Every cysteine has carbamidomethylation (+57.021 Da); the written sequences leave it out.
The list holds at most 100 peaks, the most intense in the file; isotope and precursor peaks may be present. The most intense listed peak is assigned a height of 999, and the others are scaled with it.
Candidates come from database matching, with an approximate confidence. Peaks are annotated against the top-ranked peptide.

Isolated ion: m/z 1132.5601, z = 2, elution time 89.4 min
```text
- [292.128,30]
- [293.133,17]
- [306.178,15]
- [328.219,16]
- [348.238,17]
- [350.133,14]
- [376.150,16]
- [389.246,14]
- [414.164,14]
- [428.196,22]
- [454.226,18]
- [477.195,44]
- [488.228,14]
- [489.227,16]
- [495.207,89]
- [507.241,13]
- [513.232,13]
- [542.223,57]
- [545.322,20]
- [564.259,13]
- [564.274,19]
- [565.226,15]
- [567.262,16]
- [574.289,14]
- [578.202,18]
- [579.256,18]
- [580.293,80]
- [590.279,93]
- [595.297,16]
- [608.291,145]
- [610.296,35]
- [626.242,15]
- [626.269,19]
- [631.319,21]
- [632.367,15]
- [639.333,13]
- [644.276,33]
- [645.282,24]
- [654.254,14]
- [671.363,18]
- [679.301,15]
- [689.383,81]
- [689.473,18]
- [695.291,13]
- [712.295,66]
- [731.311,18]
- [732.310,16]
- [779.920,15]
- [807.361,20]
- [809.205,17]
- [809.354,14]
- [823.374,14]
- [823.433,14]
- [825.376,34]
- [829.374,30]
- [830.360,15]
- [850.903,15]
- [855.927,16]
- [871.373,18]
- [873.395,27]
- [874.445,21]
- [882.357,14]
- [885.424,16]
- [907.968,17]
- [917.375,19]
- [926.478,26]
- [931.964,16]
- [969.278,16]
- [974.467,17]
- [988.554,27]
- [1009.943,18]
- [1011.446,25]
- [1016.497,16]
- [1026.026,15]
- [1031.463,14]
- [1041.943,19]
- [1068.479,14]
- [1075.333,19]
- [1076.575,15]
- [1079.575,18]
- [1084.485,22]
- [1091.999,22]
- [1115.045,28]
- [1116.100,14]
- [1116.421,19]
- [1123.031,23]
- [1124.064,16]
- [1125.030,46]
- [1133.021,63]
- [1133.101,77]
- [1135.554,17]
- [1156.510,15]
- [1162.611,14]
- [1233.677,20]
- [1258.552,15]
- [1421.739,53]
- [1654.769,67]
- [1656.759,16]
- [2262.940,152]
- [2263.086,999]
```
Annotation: 414.164 = b(3); 542.223 = b(4); 545.322 = y(5); 626.242 = b(5)-NH3; 632.367 = y(6); 671.363 = y(7)-H2O; 689.383 = y(7); 712.295 = b(6)-H2O; 825.376 = b(7)-H2O; 988.554 = y(9); 1031.463 = b(9); 1084.485 = b(10)-H2O; 1124.064 = p-NH3^2; 1162.611 = y(11); 1258.552 = b(12)-H2O; 1421.739 = y(14)
Suggested sequence: SYYQTSISTASSWLGSIDGLK [90%]
Mods: none
Chemical formula: C101H154N24O35
Calculated monoisotopic mass: 2263.1008 Da
Precursor mass error: +2.1 ppm
Protein match: Apolipoprotein C-II (LOC115183141, A0A674B581)
Location: 58-78
Order taken from the database: S1-Y3, T5-I7, S8-T9, W13-L14, I17-K21

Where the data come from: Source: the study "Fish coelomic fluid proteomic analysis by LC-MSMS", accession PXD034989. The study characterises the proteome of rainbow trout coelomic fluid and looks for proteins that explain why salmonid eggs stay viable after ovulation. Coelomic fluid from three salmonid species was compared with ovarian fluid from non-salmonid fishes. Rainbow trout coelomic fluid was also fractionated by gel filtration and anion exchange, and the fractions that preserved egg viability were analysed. The peptides result from digestion with trypsin. Acquisition was done on timsTOF Pro.